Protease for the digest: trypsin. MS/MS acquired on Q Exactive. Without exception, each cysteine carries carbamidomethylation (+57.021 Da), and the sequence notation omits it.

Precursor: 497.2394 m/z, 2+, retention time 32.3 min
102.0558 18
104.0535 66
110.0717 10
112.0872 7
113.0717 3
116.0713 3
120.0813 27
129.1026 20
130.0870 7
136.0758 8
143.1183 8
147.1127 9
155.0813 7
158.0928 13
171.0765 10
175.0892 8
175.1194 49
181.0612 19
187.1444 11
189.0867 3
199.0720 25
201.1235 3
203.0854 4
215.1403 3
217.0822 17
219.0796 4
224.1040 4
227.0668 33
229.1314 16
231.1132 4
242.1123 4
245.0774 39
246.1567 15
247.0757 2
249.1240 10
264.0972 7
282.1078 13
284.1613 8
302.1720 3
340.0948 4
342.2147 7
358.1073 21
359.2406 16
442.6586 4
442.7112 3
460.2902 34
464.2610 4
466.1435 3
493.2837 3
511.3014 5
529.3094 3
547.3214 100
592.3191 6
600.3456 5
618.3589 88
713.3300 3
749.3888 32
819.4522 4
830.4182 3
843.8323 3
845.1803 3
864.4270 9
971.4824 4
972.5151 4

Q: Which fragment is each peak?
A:
175.1194,y1 +R
246.1567,y2 +A
359.2406,y3 +L
460.2902,y4 +T
547.3214,y5 +S
618.3589,y6 +A
864.4270,y8 +DM
245.0774,b2 +ED
158.0928,y1-NH3
229.1314,y2-NH3
342.2147,y3-NH3
529.3094,y5-H2O
600.3456,y6-H2O
227.0668,b2-H2O
358.1073,b3-H2O
102.0558,a1
217.0822,a2
171.0765,ST-H2O internal
175.0892,MA-CO internal
187.1444,TL-CO internal
189.0867,ST internal
203.0854,MA internal
215.1403,TL internal
219.0796,DM-CO internal
247.0757,DM internal
284.1613,STL-H2O internal
302.1720,STL internal
104.0535,Imm-M
112.0872,Imm-R-NH3

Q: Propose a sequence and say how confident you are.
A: EDMASTLAR
Est. probability: 0.99

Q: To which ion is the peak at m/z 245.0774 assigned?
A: The ion observed at m/z 245.0774 is b2. It represents the first 2 residues (ED), charge 1+.

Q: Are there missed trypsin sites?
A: No site was missed.